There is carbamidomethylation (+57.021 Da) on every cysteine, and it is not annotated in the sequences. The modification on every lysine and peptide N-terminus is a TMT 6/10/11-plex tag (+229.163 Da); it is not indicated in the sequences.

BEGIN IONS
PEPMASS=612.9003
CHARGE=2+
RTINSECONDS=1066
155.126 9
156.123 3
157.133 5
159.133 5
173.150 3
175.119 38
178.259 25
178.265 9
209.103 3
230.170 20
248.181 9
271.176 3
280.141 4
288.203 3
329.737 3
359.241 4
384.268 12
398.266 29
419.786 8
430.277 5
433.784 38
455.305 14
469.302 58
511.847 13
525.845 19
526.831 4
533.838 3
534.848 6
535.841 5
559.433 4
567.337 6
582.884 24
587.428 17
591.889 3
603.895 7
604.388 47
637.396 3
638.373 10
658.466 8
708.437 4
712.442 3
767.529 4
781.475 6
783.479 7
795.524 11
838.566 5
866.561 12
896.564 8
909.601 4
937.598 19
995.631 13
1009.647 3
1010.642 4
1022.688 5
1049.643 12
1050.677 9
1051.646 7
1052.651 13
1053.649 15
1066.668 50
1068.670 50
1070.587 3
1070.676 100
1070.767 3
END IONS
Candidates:
1) KAHAAIR | 0.99
Modifications: only the fixed ones | Calculated monoisotopic mass: 1223.7868 Da | Share of listed intensity explained: 42% | Neutral mass: 1223.786 Da | Stretches of unproven order: none
Matched peaks: b5++ = 469.302; parent-NH3++ = 604.388; y1 = 175.119; b4++ = 433.784; tag ion = 230.170; b6++ = 525.845; b5 = 937.598; b1 = 587.428; b4 = 866.561; b3 = 795.524; y6 = 638.373; b6 = 1050.677; b2 = 658.466; parent-H2O++ = 603.895; y5 = 567.337; y4 = 430.277; a6 = 1022.688; a4 = 838.566; a1 = 559.433; a3 = 767.529; a5 = 909.601; int. AHA = 280.141; y3 = 359.241; y2-NH3 = 271.176; y2 = 288.203

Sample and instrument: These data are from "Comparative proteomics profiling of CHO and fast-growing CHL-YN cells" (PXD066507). The sample was sourced from Cricetulus griseus. Recorded for this sample: tmt channels: CHO-K1-IgG cells, CHL-YN-IgG cells, lung tissue (triplicates); fraction: 12. Digestion: trypsin. Measured on Orbitrap Fusion Lumos (HCD).